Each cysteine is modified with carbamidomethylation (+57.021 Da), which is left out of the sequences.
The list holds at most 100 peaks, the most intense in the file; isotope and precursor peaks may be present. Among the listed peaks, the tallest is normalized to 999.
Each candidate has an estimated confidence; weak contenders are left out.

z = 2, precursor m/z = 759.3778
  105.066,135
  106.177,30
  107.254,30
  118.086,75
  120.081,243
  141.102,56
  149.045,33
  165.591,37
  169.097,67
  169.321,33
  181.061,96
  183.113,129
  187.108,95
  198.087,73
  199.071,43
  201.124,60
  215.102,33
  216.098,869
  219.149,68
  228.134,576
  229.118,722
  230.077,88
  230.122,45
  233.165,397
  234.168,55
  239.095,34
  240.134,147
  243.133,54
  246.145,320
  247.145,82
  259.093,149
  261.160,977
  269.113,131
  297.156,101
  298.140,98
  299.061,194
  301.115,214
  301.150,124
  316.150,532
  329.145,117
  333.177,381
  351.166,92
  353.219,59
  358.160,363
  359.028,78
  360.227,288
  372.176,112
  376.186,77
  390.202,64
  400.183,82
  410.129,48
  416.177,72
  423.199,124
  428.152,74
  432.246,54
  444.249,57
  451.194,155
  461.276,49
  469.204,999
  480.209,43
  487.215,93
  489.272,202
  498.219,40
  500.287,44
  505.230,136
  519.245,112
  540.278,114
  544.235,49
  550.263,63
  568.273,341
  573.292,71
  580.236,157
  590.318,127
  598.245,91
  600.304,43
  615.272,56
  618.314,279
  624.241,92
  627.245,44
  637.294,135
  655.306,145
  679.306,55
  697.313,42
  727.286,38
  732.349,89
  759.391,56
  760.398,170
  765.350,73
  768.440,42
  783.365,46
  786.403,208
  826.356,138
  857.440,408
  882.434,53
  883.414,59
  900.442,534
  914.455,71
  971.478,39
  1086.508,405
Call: LFVEEPAAGGDVSQV (confident, 99%)
Modifications: none; Theoretical neutral mass: 1516.7409 Da; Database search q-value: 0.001; Organism: Nitrososphaera viennensis; Observed mass: 1516.741 Da; Cleavage: one end was not made by the enzyme
Labelled peaks: 118.086: y1, 120.081: imm. F, 141.102: int. PA-CO, 169.097: int. PA, 187.108: int. VS, 198.087: int. SQ-H2O, 215.102: int. DV, 216.098: int. SQ, 219.149: int. FV-CO, 228.134: y2-H2O, 229.118: y2-NH3, 230.077: int. GGD, 230.122: y2-NH3 13C, 233.165: a2, 234.168: a2 13C, 240.134: int. PAA, 246.145: y2, 247.145: int. FV, 259.093: int. EE, 261.160: b2, 297.156: int. PAAG, 298.140: int. EPA, 301.115: int. AGGD, 316.150: y3-NH3, 329.145: int. GGDV, 333.177: y3, 358.160: int. VEE, 360.227: b3, 376.186: int. FVE, 432.246: y4, 461.276: a4, 469.204: int. PAAGGD, 489.272: b4, 505.230: int. FVEE, 590.318: a5, 600.304: b5-H2O, 618.314: b5, 732.349: y8, 786.403: b7, 857.440: b8, 882.434: y10-H2O, 883.414: y10-NH3, 900.442: y10, 914.455: b9, 971.478: b10, 1086.508: b11

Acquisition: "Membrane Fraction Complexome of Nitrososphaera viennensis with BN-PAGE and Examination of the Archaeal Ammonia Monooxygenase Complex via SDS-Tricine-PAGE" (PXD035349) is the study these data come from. The sample analysed here came from Nitrososphaera viennensis EN76. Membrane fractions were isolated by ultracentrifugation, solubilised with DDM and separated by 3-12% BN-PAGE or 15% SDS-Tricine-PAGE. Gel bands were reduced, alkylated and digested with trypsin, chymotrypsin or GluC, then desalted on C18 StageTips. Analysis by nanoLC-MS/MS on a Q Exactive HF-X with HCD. Experimental condition: strain: EN76; material: membrane fraction; medium: freshwater medium with ammonium chloride and pyruvate; setting: continuous bioreactor culture; extract: n-dodecyl-beta-D-maltoside solubilised membrane proteins, gel bands. Digestion was done with trypsin. Multiply charged fragments may be listed at their singly charged m/z, since the data were charge-deconvoluted.